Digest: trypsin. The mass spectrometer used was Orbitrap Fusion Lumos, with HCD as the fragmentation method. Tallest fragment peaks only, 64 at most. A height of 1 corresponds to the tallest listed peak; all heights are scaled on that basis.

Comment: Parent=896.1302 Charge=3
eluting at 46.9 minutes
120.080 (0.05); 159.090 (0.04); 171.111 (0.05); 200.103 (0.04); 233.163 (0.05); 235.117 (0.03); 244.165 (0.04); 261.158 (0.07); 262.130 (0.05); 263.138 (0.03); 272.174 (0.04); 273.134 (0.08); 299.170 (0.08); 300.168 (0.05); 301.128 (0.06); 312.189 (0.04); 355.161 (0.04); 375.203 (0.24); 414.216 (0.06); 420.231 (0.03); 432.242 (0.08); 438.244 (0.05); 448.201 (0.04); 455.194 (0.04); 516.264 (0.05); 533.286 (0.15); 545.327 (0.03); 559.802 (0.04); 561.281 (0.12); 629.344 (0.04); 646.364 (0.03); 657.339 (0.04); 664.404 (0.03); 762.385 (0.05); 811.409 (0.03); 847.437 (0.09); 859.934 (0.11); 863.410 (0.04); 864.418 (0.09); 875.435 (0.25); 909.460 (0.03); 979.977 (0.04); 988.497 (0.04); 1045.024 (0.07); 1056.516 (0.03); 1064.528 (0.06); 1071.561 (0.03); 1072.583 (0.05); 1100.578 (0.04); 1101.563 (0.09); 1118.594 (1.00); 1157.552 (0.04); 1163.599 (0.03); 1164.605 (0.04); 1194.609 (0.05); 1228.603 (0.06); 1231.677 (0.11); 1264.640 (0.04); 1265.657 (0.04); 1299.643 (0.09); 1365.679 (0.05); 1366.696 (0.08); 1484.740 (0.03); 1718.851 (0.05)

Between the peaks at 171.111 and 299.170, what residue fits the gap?
The observed gap, 128.059, agrees with the residue mass of glutamine (Q), 128.059.

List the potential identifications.
VAQWLIQEPHK(cam)AATFFGC(cam)IGIDK
P(correct): 85%
Lower-ranked matches: other, 15%

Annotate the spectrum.
120.080	immonium F
159.090	immonium W
171.111	b2
299.170	b3
355.161	QEP internal
420.231	PHK(cam) internal
432.242	y4
545.327	y5
762.385	y7
811.409	y14++
859.934	y15++
909.460	y8
979.977	y17-NH3++
988.497	y17++
1045.024	y18++
1056.516	y9
1101.563	y19++
1157.552	y10
1194.609	y20++
1228.603	y11
1299.643	y12
1484.740	y13
1718.851	y15